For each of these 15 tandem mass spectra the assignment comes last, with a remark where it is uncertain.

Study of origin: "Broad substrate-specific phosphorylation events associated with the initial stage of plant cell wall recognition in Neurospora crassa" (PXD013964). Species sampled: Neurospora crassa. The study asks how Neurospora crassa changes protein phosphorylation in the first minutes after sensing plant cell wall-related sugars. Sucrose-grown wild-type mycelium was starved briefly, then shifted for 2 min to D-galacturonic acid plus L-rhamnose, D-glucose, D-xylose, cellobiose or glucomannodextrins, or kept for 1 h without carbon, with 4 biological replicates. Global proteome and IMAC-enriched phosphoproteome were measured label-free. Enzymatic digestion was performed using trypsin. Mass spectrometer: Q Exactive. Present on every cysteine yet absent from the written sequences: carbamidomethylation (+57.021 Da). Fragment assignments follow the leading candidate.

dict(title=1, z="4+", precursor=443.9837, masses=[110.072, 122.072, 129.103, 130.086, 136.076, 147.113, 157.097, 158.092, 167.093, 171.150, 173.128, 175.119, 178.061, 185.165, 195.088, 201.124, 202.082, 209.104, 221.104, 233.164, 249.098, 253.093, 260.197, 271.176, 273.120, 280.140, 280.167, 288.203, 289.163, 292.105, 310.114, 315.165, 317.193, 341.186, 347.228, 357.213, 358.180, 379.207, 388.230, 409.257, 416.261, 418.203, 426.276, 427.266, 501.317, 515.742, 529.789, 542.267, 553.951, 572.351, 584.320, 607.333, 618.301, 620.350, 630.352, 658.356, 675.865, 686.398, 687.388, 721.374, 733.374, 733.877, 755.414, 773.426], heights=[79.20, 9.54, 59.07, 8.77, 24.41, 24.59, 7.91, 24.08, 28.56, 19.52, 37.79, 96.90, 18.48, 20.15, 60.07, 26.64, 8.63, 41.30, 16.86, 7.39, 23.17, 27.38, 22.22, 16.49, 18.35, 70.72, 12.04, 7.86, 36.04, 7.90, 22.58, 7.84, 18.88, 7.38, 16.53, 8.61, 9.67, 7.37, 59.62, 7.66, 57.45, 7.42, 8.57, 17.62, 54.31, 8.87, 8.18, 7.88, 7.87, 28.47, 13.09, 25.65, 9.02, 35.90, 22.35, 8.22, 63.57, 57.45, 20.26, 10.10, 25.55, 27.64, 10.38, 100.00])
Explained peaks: 175.119 y1, 289.163 y2, 418.203 y3, 630.352 y5, 607.333 y11^2+, 675.865 y12^2+, 733.374 y13^2+, 553.951 y15^3+, 158.092 y1-NH3, 733.877 b14-H2O^2+, 310.114 internal GHD, 110.072 imm(H)
Proposed peptides:
1. IGHDHGVGRVDIVENR (prob. 95%)

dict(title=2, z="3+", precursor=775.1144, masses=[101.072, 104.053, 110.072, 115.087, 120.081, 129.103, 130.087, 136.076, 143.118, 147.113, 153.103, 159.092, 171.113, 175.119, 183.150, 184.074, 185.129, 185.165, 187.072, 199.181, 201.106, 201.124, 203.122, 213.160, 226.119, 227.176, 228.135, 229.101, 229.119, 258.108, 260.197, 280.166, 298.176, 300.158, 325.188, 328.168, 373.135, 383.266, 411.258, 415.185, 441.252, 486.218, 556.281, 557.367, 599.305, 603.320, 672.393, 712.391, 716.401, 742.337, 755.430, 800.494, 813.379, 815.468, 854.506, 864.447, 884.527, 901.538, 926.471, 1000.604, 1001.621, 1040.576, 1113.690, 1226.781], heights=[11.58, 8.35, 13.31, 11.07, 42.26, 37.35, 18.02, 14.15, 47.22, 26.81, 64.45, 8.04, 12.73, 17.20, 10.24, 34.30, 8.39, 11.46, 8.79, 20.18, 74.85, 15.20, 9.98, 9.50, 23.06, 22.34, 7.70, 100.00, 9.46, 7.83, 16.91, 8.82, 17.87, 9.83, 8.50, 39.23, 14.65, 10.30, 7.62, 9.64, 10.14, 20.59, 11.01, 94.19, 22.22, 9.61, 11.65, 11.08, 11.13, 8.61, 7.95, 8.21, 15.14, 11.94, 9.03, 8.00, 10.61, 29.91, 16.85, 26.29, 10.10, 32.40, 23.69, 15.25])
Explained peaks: none
Proposed peptides: unassigned

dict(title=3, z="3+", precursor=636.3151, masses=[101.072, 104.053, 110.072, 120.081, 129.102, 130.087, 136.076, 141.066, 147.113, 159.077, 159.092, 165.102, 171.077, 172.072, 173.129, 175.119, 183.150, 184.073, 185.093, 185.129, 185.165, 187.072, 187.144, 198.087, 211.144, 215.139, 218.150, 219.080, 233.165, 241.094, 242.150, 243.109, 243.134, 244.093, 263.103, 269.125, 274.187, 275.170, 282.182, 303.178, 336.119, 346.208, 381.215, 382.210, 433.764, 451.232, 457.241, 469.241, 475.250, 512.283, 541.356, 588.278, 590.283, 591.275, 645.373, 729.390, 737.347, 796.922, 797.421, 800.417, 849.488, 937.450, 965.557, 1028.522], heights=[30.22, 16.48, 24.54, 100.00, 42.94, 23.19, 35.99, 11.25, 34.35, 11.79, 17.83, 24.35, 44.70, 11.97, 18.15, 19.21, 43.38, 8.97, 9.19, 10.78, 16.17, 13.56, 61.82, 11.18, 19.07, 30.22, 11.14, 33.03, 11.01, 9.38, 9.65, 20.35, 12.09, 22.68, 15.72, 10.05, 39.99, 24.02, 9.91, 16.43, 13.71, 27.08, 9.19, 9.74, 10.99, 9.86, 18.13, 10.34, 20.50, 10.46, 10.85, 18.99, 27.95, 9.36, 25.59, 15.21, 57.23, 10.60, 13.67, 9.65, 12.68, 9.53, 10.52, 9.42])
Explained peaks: 147.113 y1, 218.150 y2, 275.170 y3, 346.208 y4, 475.250 y5, 590.283 y6, 737.347 y7, 937.450 y9, 469.241 y9^2+, 215.139 b2, 457.241 b4, 588.278 b5, 129.102 y1-H2O, 130.087 y1-NH3, 187.144 a2, 382.210 internal PIGN, 101.072 imm(Q), 104.053 imm(M), 120.081 imm(F)
Proposed peptides:
1. TLQNMPIGNSLFDEAGAK picked at isotope +1 (prob. 90%)

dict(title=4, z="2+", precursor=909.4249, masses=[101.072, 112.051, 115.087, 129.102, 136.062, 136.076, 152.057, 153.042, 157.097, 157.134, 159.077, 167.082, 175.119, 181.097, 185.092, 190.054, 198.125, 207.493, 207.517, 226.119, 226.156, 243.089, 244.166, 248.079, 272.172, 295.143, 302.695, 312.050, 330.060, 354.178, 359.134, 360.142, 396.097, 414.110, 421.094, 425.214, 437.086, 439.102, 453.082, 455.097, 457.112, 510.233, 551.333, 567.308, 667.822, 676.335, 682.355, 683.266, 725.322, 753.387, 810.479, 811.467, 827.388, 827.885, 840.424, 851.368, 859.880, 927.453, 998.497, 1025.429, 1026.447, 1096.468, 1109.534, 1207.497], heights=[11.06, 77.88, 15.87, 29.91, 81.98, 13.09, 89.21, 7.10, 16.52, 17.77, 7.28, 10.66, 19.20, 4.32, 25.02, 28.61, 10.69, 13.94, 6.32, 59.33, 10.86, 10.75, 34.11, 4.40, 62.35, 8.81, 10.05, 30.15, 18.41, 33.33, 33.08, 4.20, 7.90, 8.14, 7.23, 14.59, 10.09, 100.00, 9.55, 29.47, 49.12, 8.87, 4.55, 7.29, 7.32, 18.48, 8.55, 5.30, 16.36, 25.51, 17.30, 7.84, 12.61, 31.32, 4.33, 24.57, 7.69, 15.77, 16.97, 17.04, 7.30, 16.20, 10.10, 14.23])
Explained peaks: none
Proposed peptides: no reliable match

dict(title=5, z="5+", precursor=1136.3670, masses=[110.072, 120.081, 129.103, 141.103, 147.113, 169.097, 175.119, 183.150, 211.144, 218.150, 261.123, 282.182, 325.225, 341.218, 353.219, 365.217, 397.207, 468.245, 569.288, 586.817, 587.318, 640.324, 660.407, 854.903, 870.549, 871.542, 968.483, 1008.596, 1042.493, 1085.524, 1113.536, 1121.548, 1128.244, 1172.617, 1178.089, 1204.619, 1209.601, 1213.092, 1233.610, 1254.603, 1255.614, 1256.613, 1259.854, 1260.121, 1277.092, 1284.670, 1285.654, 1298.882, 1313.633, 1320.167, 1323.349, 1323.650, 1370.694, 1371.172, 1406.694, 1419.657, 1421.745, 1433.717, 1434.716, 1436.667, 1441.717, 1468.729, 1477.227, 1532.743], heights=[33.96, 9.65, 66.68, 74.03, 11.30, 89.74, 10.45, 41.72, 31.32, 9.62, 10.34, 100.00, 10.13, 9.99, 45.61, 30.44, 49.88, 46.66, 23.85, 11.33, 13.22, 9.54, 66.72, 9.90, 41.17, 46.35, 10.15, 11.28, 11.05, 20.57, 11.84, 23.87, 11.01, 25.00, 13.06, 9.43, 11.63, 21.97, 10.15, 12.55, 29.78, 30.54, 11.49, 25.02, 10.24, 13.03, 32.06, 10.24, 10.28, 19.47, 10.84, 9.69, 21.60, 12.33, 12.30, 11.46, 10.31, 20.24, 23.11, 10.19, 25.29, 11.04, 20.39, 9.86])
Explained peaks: none
Proposed peptides: no reliable match

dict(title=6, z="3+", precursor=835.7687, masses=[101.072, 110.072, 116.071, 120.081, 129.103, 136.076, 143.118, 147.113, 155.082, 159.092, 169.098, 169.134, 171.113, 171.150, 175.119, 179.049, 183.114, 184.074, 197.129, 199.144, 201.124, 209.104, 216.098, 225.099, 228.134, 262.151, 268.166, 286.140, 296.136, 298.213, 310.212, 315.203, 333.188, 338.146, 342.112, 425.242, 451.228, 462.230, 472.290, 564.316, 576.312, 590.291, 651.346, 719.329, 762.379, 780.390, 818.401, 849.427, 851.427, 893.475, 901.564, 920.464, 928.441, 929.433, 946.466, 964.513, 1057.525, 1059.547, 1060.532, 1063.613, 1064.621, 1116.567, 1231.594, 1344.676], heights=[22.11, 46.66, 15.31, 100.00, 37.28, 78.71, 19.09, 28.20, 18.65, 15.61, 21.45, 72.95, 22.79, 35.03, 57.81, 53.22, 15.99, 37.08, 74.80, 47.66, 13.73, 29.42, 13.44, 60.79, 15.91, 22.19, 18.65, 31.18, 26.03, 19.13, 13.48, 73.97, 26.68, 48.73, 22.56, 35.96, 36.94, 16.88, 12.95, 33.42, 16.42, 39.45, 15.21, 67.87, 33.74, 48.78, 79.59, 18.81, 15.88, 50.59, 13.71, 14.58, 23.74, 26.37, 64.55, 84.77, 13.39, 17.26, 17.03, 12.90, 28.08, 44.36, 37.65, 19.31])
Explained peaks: none
Proposed peptides: not identified

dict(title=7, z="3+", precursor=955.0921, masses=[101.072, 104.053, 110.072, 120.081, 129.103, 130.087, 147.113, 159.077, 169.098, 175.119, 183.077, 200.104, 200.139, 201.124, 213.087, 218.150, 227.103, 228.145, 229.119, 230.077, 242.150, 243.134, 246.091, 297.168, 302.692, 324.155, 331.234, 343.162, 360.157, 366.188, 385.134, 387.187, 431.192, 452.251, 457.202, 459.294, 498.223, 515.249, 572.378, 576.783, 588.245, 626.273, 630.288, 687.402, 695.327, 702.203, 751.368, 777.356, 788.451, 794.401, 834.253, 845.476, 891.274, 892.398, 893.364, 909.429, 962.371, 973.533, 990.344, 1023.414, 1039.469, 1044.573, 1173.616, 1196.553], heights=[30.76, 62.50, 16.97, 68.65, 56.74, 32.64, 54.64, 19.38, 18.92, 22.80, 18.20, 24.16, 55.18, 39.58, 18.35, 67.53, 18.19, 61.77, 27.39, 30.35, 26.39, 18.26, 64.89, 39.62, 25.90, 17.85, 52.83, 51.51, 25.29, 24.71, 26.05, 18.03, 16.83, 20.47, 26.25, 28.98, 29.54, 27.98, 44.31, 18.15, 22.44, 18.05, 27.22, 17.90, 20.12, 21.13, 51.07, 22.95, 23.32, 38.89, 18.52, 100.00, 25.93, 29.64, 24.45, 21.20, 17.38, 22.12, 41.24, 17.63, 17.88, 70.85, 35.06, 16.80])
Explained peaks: 147.113 y1, 218.150 y2, 331.234 y3, 459.294 y4, 572.378 y5, 687.402 y6, 788.451 y7, 845.476 y8, 973.533 y9, 1044.573 y10, 1173.616 y11, 228.145 b2, 834.253 b7, 891.274 b8, 990.344 b9, 129.103 y1-H2O, 130.087 y1-NH3, 200.139 y2-H2O, 201.124 y2-NH3, 297.168 b3-H3PO4, 702.203 b6-H2O, 1023.414 b10-H3PO4, 159.077 internal SA, 200.104 internal AQ, 229.119 internal DL, 230.077 internal ND, 242.150 internal LQ, 243.134 internal LE, 246.091 internal MN, 343.162 internal IND, 387.187 internal GTDL, 457.202 internal NIND, 101.072 imm(Q), 104.053 imm(M)
Proposed peptides:
1. RAS(ph)S(ph)SANGVMNINDLEAQGTDLQIAK (prob. 55%)
2. RAS(ph)SS(ph)ANGVMNINDLEAQGTDLQIAK (prob. 35%)
3. RASS(ph)S(ph)ANGVMNINDLEAQGTDLQIAK (prob. 5%)

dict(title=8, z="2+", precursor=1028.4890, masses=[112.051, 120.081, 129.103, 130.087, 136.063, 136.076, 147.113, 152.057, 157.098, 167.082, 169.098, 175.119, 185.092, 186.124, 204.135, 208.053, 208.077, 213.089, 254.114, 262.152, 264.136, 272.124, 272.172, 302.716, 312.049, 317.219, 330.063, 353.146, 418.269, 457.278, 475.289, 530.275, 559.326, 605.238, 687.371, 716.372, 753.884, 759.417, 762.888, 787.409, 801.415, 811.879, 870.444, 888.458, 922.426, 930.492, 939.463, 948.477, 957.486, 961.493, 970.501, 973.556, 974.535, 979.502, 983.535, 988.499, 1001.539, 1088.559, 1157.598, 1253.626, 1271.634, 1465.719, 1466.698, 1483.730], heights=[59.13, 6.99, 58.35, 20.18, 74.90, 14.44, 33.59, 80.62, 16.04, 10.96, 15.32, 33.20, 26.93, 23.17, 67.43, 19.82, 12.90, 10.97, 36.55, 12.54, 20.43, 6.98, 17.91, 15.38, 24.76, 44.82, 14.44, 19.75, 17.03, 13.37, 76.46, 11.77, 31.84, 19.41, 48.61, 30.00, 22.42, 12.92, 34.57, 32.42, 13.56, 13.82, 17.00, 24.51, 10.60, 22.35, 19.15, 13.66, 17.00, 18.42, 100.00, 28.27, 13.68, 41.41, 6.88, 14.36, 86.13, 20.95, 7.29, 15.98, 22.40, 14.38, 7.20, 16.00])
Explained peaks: 147.113 y1, 204.135 y2, 317.219 y3, 418.269 y4, 475.289 y5, 687.371 y7, 801.415 y8, 530.275 b5, 716.372 b7, 787.409 b8, 888.458 b9, 1001.539 b10, 129.103 y1-H2O, 130.087 y1-NH3, 186.124 y2-H2O, 457.278 y5-H2O, 870.444 b9-H2O, 983.535 b10-H2O, 1157.598 b12-H3PO4, 1271.634 b13-H3PO4, 1483.730 b15-H3PO4, 759.417 a8, 979.502 parent-H3PO4^2+
Proposed peptides:
1. RNTASSVATLSS(ph)NPDGTLGK (prob. 95%)

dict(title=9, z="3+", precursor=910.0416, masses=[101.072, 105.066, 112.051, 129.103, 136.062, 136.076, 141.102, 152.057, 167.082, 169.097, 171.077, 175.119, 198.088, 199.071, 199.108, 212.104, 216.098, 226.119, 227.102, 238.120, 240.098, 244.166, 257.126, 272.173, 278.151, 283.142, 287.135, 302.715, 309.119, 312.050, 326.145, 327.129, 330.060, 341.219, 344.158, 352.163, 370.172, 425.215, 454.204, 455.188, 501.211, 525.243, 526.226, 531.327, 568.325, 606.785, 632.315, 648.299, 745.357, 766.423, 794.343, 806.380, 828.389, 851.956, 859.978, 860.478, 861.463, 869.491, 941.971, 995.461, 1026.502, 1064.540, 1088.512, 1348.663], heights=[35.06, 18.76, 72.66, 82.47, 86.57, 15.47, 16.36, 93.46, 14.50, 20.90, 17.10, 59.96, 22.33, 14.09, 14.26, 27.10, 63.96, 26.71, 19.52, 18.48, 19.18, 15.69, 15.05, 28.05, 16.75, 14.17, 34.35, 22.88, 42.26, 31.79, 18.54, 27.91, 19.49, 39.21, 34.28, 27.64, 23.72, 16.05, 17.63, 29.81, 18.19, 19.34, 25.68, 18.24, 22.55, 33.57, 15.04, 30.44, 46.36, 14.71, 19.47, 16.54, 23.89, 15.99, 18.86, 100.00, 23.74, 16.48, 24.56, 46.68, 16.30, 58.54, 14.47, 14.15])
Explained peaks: 175.119 y1, 632.315 y5, 216.098 b2, 344.158 b3, 287.135 y2-NH3, 606.785 y11-H3PO4^2+, 794.343 y14-H3PO4^2+, 198.088 b2-H2O, 199.071 b2-NH3, 326.145 b3-H2O, 327.129 b3-NH3, 454.204 b4-H2O, 455.188 b4-NH3, 525.243 b5-H2O, 526.226 b5-NH3, 101.072 a1, 226.119 internal APG, 370.172 internal PGSGA, 425.215 internal QQAP, 501.211 internal PGSGAM
Proposed peptides:
1. QSQQAPGSGAMPPT(ph)PIGS(ph)EDGDRER (prob. 90%)

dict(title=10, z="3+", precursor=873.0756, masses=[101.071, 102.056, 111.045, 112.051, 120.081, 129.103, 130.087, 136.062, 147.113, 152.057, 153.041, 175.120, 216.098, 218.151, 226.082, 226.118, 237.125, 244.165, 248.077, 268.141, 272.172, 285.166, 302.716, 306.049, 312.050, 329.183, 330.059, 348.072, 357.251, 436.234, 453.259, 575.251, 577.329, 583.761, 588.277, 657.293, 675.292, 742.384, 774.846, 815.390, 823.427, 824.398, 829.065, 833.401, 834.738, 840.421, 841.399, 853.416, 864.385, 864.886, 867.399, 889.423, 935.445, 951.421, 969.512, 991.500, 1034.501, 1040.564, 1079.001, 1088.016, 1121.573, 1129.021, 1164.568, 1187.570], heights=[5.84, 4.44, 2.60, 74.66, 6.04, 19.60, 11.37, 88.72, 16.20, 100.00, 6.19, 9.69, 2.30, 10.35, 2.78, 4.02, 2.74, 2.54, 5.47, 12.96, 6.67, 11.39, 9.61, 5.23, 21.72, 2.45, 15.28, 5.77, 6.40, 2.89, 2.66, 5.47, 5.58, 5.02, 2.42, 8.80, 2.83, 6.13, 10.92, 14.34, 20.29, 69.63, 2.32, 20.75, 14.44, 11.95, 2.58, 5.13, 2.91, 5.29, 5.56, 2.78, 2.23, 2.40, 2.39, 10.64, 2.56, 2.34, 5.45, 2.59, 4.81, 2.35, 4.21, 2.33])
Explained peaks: 147.113 y1, 218.151 y2, 742.384 y7, 969.512 y9, 1040.564 y10, 577.329 y11^2+, 285.166 b2, 453.259 b4, 853.416 b8, 129.103 y1-H2O, 130.087 y1-NH3, 329.183 y3-NH3, 268.141 b2-NH3, 436.234 b4-NH3, 951.421 b9-NH3, 583.761 b11-H3PO4^2+, 889.423 b17-H3PO4^2+, 101.071 a1, 840.421 parent-H3PO4^3+, 867.399 parent-NH3^3+, 102.056 imm(E)
Proposed peptides:
1. QRPAPTSDDS(ph)EAEIAARPNANQAK (prob. 90%)

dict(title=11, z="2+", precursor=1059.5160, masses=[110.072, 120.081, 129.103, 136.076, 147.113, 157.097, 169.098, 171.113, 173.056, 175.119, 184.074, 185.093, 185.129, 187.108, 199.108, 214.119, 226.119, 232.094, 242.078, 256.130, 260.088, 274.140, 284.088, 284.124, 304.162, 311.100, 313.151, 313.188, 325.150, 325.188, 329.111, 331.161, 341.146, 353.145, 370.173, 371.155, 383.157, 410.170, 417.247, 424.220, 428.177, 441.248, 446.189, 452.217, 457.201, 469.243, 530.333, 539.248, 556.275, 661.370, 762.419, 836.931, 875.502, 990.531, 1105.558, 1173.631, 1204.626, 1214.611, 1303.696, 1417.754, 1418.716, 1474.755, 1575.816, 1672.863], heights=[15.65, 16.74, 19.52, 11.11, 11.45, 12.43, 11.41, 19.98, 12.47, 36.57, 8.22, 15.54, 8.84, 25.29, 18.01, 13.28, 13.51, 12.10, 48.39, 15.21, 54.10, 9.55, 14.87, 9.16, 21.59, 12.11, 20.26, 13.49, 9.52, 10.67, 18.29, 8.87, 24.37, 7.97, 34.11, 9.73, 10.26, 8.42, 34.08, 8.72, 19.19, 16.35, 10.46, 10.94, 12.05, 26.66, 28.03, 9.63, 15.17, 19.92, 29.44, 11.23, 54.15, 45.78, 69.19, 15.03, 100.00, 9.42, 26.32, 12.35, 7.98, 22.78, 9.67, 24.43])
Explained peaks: 175.119 y1, 304.162 y2, 417.247 y3, 530.333 y4, 661.370 y5, 762.419 y6, 875.502 y7, 990.531 y8, 1105.558 y9, 1204.626 y10, 1303.696 y11, 1474.755 y13, 1575.816 y14, 1672.863 y15, 836.931 y15^2+, 173.056 b2, 260.088 b3, 446.189 b5, 242.078 b3-H2O, 341.146 b4-H2O, 428.177 b5-H2O, 232.094 a3, 157.097 internal SP-CO, 169.098 internal SV-H2O, 171.113 internal PT-CO, 185.093 internal SP, 187.108 internal SV, 199.108 internal PT, 214.119 internal NV, 256.130 internal PTG, 274.140 internal SVS, 313.188 internal NVV, 331.161 internal GSVS, 370.173 internal PTGN, 469.243 internal PTGNV
Proposed peptides:
1. DGSVSPTGNVVDDLTMLLER (prob. 90%)

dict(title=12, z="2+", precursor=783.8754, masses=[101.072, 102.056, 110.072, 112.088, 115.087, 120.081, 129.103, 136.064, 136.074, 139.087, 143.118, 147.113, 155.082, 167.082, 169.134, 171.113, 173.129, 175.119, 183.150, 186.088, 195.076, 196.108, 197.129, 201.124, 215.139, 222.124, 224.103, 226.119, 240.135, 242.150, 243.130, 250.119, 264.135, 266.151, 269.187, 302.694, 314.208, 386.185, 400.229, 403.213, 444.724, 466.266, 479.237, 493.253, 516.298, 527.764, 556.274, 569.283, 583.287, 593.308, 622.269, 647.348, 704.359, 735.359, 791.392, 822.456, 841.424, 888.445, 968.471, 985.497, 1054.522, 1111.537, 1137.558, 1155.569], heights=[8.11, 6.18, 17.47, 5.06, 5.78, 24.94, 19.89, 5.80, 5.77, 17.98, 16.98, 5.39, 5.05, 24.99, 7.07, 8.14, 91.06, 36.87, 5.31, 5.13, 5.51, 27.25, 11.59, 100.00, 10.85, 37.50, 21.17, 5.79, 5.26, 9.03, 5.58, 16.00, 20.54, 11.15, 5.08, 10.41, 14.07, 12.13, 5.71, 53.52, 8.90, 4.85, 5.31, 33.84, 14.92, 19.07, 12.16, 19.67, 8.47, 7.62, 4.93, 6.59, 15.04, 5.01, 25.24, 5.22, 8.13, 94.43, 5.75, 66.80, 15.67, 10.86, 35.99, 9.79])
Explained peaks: 175.119 y1, 403.213 y3, 516.298 y4, 704.359 y6, 791.392 y7, 888.445 y8, 444.724 y8^2+, 985.497 y9, 493.253 y9^2+, 201.124 b2, 314.208 b3, 386.185 y3-NH3, 968.471 y9-NH3, 1054.522 y10-H3PO4, 527.764 y10-H3PO4^2+, 1155.569 y11-H3PO4, 173.129 a2, 197.129 internal LT-H2O, 215.139 internal LT, 112.088 imm(R-NH3)
Proposed peptides:
1. SLLTS(ph)PPSGMLPMR (prob. 99%)

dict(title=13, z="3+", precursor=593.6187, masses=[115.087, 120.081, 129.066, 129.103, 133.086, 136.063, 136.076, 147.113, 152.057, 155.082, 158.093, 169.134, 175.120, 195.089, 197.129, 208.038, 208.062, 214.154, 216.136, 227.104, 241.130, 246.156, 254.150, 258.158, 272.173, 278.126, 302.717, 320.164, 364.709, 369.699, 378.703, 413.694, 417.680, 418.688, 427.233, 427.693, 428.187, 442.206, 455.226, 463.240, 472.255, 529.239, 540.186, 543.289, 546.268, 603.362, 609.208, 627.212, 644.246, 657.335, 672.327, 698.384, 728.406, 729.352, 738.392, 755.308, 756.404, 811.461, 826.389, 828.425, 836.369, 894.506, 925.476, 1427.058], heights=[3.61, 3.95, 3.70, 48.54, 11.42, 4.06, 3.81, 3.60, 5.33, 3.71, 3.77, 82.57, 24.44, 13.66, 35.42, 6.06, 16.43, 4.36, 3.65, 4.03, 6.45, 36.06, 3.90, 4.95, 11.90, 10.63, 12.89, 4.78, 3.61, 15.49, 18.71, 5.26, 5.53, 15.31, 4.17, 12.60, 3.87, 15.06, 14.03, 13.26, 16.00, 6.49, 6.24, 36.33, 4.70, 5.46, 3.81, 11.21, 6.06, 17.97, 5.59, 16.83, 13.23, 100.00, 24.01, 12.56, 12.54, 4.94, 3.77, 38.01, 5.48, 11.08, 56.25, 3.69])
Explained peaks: 175.120 y1, 246.156 y2, 472.255 y4, 543.289 y5, 672.327 y6, 729.352 y7, 828.425 y8, 925.476 y9, 463.240 y9^2+, 258.158 b2, 540.186 b4, 627.212 b5, 755.308 b6, 427.693 b7^2+, 158.093 y1-NH3, 455.226 y4-NH3, 241.130 b2-NH3, 442.206 b4-H3PO4, 529.239 b5-H3PO4, 609.208 b5-H2O, 657.335 b6-H3PO4, 756.404 b7-H3PO4, 836.369 b7-H2O, 378.703 b7-H3PO4^2+, 418.688 b7-H2O^2+, 427.233 b8-H3PO4^2+, 169.134 internal VP-CO, 197.129 internal VP, 216.136 internal SK, 227.104 internal PE, 254.150 internal PVG
Proposed peptides:
1. TRS(ph)DSKVPVGEAPEAR (prob. 98%)

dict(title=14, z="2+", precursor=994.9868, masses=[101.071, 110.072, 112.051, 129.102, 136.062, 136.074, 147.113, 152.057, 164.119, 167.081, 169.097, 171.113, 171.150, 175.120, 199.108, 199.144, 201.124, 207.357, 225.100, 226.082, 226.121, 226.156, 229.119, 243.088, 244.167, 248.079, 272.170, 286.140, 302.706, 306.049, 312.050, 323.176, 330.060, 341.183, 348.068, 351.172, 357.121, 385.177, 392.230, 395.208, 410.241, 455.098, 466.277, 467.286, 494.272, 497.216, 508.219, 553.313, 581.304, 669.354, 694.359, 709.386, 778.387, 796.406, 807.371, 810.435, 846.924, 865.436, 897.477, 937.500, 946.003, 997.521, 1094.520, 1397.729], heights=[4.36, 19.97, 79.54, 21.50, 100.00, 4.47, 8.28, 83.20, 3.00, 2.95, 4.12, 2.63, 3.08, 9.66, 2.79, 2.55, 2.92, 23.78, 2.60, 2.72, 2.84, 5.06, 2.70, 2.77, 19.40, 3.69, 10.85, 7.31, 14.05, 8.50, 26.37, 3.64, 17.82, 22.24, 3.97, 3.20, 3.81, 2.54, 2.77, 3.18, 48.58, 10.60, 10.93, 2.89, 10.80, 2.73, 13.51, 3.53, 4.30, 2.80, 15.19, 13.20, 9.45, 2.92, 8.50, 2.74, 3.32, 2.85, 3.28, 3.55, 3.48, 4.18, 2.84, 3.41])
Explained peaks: 147.113 y1, 244.167 y2, 508.219 y4, 807.371 y7, 1094.520 y10, 199.144 b2, 494.272 b5, 581.304 b6, 796.406 b8, 129.102 y1-H2O, 226.156 y2-H2O, 410.241 y4-H3PO4, 709.386 y7-H3PO4, 810.435 y8-H3PO4, 1397.729 y14-H3PO4, 846.924 y17-H3PO4^2+, 778.387 b8-H2O, 171.150 a2, 466.277 a5, 553.313 a6, 946.003 parent-H3PO4^2+, 395.208 internal VTGH, 110.072 imm(H)
Proposed peptides:
1. VVTGHSNTVSVTPTTPS(ph)PK (prob. 99%)

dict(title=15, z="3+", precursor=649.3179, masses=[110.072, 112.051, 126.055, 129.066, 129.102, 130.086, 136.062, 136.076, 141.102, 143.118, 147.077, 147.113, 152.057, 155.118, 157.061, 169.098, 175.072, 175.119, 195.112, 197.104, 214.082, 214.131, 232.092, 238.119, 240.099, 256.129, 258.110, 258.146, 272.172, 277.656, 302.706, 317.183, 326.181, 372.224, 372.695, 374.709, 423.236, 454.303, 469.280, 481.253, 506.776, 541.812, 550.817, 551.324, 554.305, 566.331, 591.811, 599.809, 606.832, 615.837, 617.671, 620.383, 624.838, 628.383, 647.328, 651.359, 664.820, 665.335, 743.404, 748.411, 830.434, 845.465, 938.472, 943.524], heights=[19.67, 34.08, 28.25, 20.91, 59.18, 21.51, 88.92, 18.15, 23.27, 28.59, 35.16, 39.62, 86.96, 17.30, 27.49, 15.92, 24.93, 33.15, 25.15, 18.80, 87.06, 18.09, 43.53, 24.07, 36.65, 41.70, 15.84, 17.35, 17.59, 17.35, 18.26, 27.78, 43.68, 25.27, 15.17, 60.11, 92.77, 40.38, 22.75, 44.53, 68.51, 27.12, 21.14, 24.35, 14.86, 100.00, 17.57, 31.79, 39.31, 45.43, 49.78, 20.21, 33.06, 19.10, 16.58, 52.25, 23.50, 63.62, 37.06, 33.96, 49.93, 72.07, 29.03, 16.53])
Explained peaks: 147.113 y1, 372.224 y4, 469.280 y5, 566.331 y6, 664.820 y13^2+, 175.072 b2, 232.092 b3, 129.102 y1-H2O, 130.086 y1-NH3, 258.146 y3-NH3, 615.837 y13-H3PO4^2+, 157.061 b2-H2O, 214.082 b3-H2O, 147.077 a2, 238.119 internal PAS-H2O, 256.129 internal PAS
Proposed peptides:
1. SSGLSSVPASRPSS(ph)PPPGAK (prob. 65%)
2. SSGLSSVPASRPS(ph)SPPPGAK (prob. 15%)
3. SSGLSSVPAS(ph)RPSSPPPGAK (prob. 5%)